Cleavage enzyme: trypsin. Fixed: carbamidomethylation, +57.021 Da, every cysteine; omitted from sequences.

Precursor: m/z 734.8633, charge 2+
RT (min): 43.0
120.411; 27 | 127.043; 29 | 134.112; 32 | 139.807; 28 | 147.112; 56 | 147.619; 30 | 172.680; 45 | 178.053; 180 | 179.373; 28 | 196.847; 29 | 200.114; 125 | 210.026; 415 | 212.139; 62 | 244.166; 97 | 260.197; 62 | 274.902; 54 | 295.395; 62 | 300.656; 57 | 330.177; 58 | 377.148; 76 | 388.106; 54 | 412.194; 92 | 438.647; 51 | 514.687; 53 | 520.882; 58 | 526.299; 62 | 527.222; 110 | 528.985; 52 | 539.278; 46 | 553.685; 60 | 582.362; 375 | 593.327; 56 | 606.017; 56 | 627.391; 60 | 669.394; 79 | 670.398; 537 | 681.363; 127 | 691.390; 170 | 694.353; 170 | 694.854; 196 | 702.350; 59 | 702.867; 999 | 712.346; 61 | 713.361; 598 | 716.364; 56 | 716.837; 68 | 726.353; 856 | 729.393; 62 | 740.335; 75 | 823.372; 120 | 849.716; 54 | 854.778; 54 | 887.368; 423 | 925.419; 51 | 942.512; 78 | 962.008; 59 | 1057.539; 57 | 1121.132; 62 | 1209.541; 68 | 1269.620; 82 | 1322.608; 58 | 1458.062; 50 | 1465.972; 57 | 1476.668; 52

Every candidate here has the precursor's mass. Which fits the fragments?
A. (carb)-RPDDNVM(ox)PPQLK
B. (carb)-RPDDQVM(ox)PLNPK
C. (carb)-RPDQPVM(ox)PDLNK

Answer: A
Matched b and y ions: 14 for A, 9 for B and 6 for C.

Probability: 85%
Interpreted peaks:
147.112 y1
260.197 y2
582.362 y5
729.393 y6
942.512 y8
1057.539 y9
1269.620 y11
200.114 b1
412.194 b3
527.222 b4
740.335 b6
887.368 b7
1209.541 b10
1322.608 b11
823.372 b7-CH4SO
702.867 parent-CH4SO++
726.353 parent-NH3++